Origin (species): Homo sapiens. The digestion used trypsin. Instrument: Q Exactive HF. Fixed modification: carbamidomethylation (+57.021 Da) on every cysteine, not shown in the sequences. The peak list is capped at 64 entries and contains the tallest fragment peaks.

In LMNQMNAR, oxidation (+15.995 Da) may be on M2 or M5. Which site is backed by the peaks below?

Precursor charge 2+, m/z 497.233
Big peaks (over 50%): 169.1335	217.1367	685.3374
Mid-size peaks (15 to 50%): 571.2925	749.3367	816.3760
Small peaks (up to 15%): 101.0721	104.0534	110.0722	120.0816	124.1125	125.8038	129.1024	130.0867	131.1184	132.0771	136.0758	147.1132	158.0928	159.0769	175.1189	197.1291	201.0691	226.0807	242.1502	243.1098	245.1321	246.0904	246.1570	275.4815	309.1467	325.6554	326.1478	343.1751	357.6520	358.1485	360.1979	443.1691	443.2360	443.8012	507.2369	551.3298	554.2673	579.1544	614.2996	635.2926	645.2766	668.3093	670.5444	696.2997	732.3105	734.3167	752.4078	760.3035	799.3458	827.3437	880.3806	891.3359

The modification is placed on M5, which gives LMNQM(ox)NAR. The fragment evidence, y4 at 507.2369, y5 at 635.2926 and y6 at 749.3367, agrees with M5 but not with M2.

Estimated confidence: confident
Ion assignments: Imm-Q (101.0721), Imm-M (104.0534), y1-NH3 (158.0928), y1 (175.1189), a2 (217.1367), b2 (245.1321), y2 (246.1570), y3-NH3 (343.1751), y3 (360.1979), y4-CH4SO (443.2360), y4 (507.2369), y5-CH4SO (571.2925), y5 (635.2926), y6-CH4SO (685.3374), y6-NH3 (732.3105), y6 (749.3367), y7-CH4SO (816.3760), y7 (880.3806)